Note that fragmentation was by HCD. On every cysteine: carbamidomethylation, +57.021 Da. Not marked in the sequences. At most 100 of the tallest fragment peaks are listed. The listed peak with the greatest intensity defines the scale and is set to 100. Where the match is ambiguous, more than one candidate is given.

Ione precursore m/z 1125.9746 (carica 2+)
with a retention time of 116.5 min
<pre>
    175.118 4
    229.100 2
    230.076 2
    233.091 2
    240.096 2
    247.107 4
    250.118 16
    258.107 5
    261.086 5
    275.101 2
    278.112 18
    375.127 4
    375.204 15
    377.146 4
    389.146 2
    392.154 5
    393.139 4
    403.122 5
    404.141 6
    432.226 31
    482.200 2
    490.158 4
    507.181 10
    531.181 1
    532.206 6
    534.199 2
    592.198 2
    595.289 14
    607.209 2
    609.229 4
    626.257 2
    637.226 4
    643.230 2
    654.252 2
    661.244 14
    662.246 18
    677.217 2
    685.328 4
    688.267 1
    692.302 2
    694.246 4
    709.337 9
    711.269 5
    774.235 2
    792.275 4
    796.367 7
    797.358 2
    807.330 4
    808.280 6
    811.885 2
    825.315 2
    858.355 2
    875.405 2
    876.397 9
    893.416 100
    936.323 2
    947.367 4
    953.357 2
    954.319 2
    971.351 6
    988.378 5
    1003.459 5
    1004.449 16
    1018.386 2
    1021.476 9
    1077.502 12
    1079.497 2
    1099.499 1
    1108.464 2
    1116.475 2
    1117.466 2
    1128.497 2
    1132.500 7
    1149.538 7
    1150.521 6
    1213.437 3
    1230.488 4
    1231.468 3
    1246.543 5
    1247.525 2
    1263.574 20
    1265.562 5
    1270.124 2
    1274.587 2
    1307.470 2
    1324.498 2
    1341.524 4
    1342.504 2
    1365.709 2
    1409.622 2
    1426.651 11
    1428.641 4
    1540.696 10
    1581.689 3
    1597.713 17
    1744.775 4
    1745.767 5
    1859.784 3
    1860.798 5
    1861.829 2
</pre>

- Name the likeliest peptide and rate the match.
    NYNDFGNYNQQPSNYGPMK (prob. 99%)

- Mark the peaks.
  - 229.100: PM internal
- 230.076: ND internal
- 250.118: a(2)
- 261.086: b(2)-NH3
- 278.112: b(2)
- 375.127: b(3)-NH3
- 375.204: y(3)
- 377.146: NDF internal
- 392.154: b(3)
- 393.139: YND internal
- 432.226: y(4)
- 482.200: FGNY internal
- 490.158: b(4)-NH3
- 507.181: b(4)
- 595.289: y(5)
- 626.257: a(5)
- 637.226: b(5)-NH3
- 654.252: b(5)
- 692.302: y(6)-NH3
- 694.246: b(6)-NH3
- 709.337: y(6)
- 711.269: b(6)
- 796.367: y(7)
- 808.280: b(7)-NH3
- 825.315: b(7)
- 875.405: y(8)-H2O
- 876.397: y(8)-NH3
- 893.416: y(8)
- 971.351: b(8)-NH3
- 988.378: b(8)
- 1003.459: y(9)-H2O
- 1004.449: y(9)-NH3
- 1021.476: y(9)
- 1117.466: parent-NH3^2
- 1132.500: y(10)-NH3
- 1149.538: y(10)
- 1213.437: b(10)-NH3
- 1230.488: b(10)
- 1246.543: y(11)-NH3
- 1263.574: y(11)
- 1341.524: b(11)-NH3
- 1409.622: y(12)-NH3
- 1426.651: y(12)
- 1540.696: y(13)
- 1597.713: y(14)
- 1744.775: y(15)
- 1745.767: y(15) M+1
- 1859.784: y(16)
- 1860.798: y(16) M+1

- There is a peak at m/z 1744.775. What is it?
  That peak, m/z 1744.775, is y(15): the last 15 residues (FGNYNQQPSNYGPMK), charge 1+.